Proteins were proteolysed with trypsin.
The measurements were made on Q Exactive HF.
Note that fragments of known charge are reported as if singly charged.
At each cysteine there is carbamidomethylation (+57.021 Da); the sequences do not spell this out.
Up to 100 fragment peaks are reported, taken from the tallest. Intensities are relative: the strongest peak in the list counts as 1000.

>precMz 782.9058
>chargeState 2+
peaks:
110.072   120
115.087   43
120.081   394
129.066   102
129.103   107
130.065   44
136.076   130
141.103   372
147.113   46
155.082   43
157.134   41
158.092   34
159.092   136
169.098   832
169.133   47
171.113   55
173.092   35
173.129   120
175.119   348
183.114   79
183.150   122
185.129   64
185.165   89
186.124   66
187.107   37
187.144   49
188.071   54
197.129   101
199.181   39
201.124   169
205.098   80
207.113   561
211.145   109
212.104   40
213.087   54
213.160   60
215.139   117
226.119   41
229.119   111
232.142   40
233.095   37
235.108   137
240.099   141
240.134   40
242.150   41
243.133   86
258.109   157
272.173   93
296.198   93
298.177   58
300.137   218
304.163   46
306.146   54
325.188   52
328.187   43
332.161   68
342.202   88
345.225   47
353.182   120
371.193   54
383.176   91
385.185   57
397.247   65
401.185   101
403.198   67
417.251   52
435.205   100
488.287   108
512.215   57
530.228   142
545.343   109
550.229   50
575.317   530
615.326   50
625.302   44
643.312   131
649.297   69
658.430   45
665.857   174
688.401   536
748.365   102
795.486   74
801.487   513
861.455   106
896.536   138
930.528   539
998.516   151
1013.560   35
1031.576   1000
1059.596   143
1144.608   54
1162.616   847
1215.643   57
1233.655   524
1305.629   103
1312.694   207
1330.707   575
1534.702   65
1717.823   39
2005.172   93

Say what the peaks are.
{"y1": 175.119, "y2": 304.163, "y3": 417.251, "y4": 488.287, "y5": 575.317, "y6": 688.401, "y7": 801.487, "y8": 930.528, "y9": 1031.576, "y10": 1162.616, "y11": 1233.655, "y12": 1330.707, "y12++": 665.857, "b2": 235.108, "b3": 332.161, "b4": 403.198, "y1-NH3": 158.092, "y9-H2O": 1013.560, "y10-H2O": 1144.608, "y11-H2O": 1215.643, "y12-H2O": 1312.694, "b4-H2O": 385.185, "a2": 207.113, "internal-PA-CO": 141.103, "internal-AL-CO": 157.134, "internal-PA": 169.098, "internal-LS-CO": 173.129, "internal-LS-H2O": 183.114, "internal-AL": 185.129, "internal-LS": 201.124, "internal-EL-CO": 215.139, "internal-MT": 233.095, "internal-EL": 243.133, "internal-PAM": 300.137, "internal-PAMT": 401.185, "internal-PAMTE": 530.228, "internal-PAMTEL": 643.312, "imm. F": 120.081}

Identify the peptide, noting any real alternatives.
* SFPAMTELLSALER, probability 0.99

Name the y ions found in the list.
y1, y2, y3, y4, y5, y6, y7, y8, y9, y10, y11 and y12.